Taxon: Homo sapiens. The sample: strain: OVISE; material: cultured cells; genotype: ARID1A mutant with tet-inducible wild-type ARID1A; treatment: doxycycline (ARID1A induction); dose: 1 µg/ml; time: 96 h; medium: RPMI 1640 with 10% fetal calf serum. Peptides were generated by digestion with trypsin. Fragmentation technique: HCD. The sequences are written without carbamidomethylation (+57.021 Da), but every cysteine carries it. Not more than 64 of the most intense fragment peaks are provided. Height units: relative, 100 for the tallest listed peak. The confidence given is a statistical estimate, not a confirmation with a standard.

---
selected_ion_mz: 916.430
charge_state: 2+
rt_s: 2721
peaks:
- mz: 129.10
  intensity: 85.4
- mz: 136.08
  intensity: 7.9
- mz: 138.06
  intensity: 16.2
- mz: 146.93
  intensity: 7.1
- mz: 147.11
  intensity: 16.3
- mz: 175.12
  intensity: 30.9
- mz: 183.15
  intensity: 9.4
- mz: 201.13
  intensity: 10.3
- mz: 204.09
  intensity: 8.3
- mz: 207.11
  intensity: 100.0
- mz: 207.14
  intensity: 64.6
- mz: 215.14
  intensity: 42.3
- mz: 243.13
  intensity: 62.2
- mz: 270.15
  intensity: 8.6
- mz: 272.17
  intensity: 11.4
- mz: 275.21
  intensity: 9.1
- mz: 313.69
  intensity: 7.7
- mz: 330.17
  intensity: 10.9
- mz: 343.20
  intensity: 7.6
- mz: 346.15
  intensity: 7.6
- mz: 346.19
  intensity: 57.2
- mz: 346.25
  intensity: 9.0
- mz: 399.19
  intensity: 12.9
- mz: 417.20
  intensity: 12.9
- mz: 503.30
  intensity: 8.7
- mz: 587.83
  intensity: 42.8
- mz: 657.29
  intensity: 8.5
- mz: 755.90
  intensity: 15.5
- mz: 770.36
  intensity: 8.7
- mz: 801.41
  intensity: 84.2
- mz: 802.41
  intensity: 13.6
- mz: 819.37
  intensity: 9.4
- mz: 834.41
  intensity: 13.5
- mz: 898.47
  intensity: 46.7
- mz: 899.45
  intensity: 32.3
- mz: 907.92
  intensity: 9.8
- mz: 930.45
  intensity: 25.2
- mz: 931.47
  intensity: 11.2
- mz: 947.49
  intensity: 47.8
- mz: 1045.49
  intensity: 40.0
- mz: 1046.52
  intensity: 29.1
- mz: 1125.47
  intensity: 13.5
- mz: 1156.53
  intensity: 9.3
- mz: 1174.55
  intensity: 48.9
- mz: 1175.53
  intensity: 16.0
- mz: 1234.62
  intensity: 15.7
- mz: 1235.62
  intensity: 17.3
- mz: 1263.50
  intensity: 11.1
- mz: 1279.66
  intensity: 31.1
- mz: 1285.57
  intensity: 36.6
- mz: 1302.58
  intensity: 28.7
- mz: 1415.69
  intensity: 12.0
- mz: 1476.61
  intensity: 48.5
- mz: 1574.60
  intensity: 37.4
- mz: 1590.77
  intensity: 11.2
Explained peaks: y1 +K 147.11, y2 +K 275.21, y3 +A 346.25, y7 801.41, y8 +E 930.45, y9 +D 1045.49, y10 +E 1174.55, y11 +Q 1302.58, y12 +L 1415.69, b2 +IE 243.13, b3 +S 330.17, b4 +S 417.20, y1-H2O 129.10, y10-H2O 1156.53, y11-NH3 1285.57, b4-H2O 399.19, b7-NH3 770.36, a2 215.14, precursor-NH3^2 907.92
Possible identities: {"IESSLQEDEPENDAKK": "99%"}
Mods: none; Chemical formula: C75H122N20O33; Share of listed intensity explained: 40%; Cleavages seen: 11 of 15; Species: Homo sapiens; Neutral mass: 1830.845 Da